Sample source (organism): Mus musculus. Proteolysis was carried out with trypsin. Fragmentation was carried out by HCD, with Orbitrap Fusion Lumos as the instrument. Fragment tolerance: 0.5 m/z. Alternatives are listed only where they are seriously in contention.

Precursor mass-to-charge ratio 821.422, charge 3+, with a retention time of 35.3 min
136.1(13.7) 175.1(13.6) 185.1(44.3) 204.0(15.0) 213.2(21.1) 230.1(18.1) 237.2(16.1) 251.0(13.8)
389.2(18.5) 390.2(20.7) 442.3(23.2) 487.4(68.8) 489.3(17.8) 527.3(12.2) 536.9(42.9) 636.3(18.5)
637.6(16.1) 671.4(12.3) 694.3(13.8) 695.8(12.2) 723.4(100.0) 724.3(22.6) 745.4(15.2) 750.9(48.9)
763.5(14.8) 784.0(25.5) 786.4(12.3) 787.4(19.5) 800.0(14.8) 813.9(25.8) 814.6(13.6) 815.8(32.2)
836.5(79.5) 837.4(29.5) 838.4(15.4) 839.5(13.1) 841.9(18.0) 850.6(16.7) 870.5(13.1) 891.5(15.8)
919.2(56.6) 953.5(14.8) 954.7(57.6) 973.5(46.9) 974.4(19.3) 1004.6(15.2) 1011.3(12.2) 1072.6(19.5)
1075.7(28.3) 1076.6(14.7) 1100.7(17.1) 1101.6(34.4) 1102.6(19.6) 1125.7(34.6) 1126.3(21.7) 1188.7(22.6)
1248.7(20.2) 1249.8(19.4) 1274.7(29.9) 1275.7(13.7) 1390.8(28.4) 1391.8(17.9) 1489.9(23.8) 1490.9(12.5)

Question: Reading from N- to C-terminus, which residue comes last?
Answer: Arginine, written R.

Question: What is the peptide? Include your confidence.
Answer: LVNDLAHQLAISDVHLSMENSR (prob. 99%)

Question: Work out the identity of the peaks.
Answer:
ion	m/z
y_1	175.1
a_2	185.1
b_2	213.2
b_4	442.3
y_8 2+ or y_13 3+	487.4
a_5	527.3
y_9 2+	536.9
y_5	636.3
y_12 2+	694.3
y_6	723.4
y_6 isotope	724.3
b_14 2+ or b_7-H2O	745.4
y_20 3+	750.9
b_7	763.5
y_21 3+	784.0
y_14 2+	786.4
b_15 2+	813.9
parent-H2O 3+	815.8
y_7	836.5
y_7 isotope	837.4
y_15 2+	850.6
b_16 2+	870.5
b_8	891.5
y_16 2+	919.2
y_17 2+	954.7
y_8	973.5
y_8 isotope	974.4
b_9	1004.6
y_18 2+	1011.3
y_9	1072.6
b_10	1075.7
b_10 isotope	1076.6
y_20 2+	1125.7
b_11	1188.7
y_11	1274.7
b_13	1390.8
b_13 isotope	1391.8
b_14	1489.9
b_14 isotope	1490.9

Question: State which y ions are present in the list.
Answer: y1, y5, y6, y7, y8, y9, y11, y12, y14, y15, y16, y17, y18, y20 and y21.